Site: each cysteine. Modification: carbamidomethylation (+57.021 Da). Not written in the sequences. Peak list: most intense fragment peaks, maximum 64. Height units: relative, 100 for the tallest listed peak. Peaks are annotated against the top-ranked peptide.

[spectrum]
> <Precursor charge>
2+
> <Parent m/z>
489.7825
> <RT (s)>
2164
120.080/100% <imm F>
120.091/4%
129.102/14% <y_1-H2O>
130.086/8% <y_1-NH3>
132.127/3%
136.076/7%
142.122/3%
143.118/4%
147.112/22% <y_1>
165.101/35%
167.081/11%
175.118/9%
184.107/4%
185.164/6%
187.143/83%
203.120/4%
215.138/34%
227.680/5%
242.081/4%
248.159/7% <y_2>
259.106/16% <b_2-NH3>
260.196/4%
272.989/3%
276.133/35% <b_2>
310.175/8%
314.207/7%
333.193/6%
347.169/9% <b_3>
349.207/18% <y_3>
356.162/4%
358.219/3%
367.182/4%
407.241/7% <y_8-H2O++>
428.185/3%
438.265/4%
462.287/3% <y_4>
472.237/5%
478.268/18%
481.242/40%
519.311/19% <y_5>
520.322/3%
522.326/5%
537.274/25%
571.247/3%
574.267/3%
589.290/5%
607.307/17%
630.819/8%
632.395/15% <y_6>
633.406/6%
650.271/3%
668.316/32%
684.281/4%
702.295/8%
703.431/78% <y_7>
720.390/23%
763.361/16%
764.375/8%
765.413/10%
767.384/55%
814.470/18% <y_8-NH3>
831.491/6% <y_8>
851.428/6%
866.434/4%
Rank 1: FQALGITTK (confidence 99%)
Chemical formula: C45H75N11O13; Precursor error: -4.2 ppm; Cleavages seen: 8 of 8; Precursor neutral mass: 977.550 Da; Cleavage: one end was not made by the enzyme

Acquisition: The sample originates from Homo sapiens. Peptides were generated by digestion with trypsin. MS instrument: Orbitrap Exploris 480 | fragmentation: HCD.